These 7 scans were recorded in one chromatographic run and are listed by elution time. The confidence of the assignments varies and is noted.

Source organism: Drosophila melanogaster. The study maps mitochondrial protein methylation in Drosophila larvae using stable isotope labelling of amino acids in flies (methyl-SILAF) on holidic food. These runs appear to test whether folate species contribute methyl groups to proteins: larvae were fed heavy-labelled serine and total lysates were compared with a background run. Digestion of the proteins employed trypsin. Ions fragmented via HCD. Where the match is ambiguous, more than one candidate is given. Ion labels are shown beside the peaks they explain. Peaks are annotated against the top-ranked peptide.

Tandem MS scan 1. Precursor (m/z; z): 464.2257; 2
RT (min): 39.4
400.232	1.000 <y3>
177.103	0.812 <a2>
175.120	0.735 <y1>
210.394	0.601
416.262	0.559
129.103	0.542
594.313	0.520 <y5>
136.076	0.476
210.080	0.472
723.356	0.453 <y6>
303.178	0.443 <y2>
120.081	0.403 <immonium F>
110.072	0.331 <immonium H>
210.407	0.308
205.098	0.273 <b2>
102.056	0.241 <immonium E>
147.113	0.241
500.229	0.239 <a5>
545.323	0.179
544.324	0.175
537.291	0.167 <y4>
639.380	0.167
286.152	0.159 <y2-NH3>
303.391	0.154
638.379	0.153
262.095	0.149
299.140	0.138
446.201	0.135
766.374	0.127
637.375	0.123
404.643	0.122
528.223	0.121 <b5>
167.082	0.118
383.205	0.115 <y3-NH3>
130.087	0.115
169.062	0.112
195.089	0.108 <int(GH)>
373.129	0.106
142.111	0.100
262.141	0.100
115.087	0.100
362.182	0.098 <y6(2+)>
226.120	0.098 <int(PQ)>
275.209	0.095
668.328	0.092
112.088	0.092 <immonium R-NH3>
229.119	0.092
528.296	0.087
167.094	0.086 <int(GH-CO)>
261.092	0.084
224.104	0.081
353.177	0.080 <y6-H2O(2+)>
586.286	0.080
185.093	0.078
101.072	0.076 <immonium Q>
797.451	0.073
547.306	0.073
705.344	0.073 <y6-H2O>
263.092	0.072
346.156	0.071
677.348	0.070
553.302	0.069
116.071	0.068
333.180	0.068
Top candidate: GFEGHPQR, probability 99%
Modified residues: none; Backbone bonds with an ion: 6 of 7; Peptide ends: one end was not made by the enzyme; Residues whose order the peaks leave open: G1-F2

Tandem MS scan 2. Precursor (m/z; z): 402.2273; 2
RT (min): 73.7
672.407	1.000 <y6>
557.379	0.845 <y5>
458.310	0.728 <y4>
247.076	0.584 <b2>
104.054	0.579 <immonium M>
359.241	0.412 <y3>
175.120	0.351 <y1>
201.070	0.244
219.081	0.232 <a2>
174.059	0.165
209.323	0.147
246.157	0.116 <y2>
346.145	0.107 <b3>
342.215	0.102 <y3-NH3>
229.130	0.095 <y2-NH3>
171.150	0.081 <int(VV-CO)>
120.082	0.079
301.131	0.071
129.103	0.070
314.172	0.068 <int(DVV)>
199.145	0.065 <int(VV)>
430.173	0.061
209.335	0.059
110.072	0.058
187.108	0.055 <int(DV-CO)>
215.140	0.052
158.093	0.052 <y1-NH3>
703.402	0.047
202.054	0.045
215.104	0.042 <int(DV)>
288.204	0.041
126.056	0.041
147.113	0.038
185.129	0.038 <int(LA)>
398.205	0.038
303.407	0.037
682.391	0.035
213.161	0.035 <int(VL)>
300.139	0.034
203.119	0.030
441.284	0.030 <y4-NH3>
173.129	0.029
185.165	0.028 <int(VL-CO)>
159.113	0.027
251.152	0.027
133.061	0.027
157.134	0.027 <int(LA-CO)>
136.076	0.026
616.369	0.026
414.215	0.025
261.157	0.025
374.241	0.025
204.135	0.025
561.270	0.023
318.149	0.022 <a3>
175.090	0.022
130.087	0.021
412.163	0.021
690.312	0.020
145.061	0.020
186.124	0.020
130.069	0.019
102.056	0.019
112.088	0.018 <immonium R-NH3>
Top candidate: MDVVLAR, probability 99%
Modified residues: none; Backbone bonds with an ion: 6 of 6; Peptide ends: one end was not made by the enzyme; Residues whose order the peaks leave open: none

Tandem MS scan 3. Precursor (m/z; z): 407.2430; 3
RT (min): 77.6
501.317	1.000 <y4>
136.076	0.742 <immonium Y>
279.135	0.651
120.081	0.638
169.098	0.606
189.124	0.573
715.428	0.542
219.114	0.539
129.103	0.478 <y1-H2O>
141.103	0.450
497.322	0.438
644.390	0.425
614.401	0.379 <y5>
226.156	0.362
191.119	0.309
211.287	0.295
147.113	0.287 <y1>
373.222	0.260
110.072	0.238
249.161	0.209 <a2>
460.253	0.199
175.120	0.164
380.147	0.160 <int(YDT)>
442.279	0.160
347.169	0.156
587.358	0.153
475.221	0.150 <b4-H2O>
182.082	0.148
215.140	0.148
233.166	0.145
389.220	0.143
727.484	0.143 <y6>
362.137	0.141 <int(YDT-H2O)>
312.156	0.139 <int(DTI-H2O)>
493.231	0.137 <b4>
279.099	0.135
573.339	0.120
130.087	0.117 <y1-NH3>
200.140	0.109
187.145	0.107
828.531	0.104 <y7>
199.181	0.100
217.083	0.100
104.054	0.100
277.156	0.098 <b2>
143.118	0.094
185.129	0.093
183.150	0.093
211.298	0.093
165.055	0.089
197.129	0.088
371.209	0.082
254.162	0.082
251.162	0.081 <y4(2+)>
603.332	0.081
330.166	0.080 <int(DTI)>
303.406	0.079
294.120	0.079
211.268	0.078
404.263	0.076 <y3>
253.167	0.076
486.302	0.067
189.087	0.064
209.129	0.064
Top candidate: IYDTILPTRK, probability 99%
Modified residues: none; Backbone bonds with an ion: 7 of 9; Peptide ends: one end was not made by the enzyme; Residues whose order the peaks leave open: I1-Y2, T8-R9

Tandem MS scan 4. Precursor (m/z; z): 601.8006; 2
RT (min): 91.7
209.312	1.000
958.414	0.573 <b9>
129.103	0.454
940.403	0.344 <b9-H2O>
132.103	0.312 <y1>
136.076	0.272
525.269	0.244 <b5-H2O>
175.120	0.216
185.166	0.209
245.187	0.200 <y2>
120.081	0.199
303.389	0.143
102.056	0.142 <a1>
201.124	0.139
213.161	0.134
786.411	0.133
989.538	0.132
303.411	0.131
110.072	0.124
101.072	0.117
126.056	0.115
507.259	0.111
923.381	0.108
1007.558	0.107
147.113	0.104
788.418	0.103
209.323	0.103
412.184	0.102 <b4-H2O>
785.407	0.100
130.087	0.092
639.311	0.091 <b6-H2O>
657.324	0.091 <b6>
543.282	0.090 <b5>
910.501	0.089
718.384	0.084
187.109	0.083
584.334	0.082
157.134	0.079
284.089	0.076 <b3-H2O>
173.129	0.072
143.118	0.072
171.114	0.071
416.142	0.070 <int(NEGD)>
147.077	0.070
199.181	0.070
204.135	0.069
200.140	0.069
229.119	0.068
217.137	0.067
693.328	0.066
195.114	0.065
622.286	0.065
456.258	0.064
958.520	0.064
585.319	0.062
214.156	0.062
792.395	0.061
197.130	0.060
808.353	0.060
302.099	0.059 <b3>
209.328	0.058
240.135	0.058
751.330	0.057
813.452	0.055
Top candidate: EGDKLNEGDLL, probability 99%
Modified residues: none; Backbone bonds with an ion: 5 of 10; Peptide ends: one end was not made by the enzyme; Residues whose order the peaks leave open: E1-D3, K4-L5, E7-D9

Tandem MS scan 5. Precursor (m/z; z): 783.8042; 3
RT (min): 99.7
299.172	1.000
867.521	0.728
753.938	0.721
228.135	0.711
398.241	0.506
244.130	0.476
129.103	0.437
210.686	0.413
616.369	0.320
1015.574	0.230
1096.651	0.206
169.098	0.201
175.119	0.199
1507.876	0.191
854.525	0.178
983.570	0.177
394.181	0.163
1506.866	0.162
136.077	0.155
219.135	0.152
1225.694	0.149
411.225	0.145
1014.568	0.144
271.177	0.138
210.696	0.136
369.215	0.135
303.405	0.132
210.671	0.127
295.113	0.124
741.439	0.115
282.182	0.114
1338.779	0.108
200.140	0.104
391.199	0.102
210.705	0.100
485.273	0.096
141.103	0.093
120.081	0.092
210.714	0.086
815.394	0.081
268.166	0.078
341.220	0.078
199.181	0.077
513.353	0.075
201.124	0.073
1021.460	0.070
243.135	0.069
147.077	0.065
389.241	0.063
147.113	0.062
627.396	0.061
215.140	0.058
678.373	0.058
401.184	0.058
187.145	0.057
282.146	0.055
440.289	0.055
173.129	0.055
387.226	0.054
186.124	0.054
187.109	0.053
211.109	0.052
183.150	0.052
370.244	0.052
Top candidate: no reliable match

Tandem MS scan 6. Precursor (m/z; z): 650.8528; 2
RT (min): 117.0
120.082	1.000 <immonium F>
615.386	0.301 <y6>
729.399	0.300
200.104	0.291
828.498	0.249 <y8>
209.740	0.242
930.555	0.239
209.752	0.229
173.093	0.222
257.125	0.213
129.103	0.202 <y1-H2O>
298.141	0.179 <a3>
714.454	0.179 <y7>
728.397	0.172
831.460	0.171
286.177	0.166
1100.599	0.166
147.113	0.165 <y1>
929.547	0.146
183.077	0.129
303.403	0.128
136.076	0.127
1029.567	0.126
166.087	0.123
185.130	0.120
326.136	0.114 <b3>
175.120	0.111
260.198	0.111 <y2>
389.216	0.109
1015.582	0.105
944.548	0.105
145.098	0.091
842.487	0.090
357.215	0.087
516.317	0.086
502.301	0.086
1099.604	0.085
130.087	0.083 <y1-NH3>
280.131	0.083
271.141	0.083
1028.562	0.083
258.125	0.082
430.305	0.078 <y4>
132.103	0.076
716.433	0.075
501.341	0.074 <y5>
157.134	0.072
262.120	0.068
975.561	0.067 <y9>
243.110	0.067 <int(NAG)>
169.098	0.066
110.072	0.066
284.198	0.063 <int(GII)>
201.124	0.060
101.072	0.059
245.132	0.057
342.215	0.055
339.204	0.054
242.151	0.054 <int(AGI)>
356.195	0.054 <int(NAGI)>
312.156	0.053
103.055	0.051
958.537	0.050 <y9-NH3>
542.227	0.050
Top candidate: D(-h2o)DLFNVNAGIIK, probability 45%; alternatively DD(-h2o)LFNVNAGIIK, probability 45%

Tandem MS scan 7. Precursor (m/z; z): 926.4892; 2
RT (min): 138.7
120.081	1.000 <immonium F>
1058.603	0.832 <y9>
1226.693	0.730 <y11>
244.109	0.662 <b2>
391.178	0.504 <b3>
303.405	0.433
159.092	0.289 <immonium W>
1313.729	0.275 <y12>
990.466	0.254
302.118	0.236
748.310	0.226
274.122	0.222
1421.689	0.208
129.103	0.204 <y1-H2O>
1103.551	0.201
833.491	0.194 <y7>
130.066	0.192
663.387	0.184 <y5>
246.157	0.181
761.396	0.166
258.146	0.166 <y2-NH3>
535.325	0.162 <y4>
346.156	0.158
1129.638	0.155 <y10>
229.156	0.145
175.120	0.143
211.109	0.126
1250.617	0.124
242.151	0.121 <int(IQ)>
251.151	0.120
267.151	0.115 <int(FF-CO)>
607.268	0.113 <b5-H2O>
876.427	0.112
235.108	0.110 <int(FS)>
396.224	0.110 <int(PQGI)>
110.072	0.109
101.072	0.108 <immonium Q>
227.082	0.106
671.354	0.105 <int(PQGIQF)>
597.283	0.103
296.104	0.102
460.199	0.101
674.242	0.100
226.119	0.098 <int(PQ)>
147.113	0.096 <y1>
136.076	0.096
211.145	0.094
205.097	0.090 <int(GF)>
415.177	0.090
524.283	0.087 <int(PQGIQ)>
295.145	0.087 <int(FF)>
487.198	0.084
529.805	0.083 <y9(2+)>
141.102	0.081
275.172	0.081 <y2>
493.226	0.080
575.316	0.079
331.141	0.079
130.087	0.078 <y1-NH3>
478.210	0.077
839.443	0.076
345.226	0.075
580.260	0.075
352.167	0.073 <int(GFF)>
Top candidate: WGFFSPAPQGIQFLQK isolated at M+1, probability 99%
Modified residues: none; Backbone bonds with an ion: 11 of 15; Residues whose order the peaks leave open: W1-G2, P8-Q9, G10-I11, F13-L14